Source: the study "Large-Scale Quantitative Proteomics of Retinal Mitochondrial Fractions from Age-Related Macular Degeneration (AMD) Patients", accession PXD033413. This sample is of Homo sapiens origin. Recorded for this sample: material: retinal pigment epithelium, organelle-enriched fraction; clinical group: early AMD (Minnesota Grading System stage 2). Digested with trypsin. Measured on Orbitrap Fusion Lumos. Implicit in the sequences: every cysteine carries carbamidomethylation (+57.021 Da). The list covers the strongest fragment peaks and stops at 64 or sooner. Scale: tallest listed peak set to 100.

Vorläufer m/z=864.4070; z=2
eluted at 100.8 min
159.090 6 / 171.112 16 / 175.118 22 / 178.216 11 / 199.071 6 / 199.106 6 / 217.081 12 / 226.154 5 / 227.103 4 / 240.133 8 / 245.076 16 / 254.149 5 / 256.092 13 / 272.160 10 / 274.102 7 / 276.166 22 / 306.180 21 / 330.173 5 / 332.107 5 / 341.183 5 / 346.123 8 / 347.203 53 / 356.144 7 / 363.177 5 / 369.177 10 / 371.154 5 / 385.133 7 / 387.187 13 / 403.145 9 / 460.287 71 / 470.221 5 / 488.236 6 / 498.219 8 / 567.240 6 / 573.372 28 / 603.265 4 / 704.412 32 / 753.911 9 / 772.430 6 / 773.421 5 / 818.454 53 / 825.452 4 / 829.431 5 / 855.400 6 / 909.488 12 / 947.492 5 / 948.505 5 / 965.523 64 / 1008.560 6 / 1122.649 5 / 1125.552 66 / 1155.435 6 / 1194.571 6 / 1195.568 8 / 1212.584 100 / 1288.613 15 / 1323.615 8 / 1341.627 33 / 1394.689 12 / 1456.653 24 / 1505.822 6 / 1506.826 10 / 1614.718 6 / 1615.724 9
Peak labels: y1 +R (175.12); y2 +T (276.17); y3 +A (347.20); y4 +L (460.29); y5 +I (573.37); y6 +M (704.41); y7 +N (818.45); y8 +F (965.52); y9 +C (1125.55); y10 +S (1212.58); y11 +E (1341.63); y12 +D (1456.65); y14 +GT (1614.72); b2 +LG (171.11); b3 +T (272.16); b4 +D (387.19); b6 +ES (603.27); b10 (1155.44); y3-NH3 (330.17); y10-H2O (1194.57); y10-NH3 (1195.57); y11-H2O (1323.62); b3-H2O (254.15); b4-H2O (369.18); b5-H2O (498.22); parent-H2O++ (855.40); internal TD-H2O (199.07); internal TD (217.08); internal DE (245.08); internal GTD-H2O (256.09); internal GTD (274.10); internal DES (332.11); internal TDE (346.12); internal GTDE (403.15); y14 M+1 (1615.72)
Peptide: LGTDESCFNMILATR, probability 0.99
Modifications: only the fixed ones
Formula: C72H118N20O25S2
Calculated monoisotopic mass: 1726.8018 Da
Matched intensity: 78%
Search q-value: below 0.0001
Source protein: Annexin A7 (ANXA7, P20073)
Neutral mass: 1726.799 Da
Probable co-eluting peptide: EKPEEESLAAPTWLVHLQQVER [z=3] - y6 (772.43); y7 (909.49); y8 (1008.56); y12 (1505.82)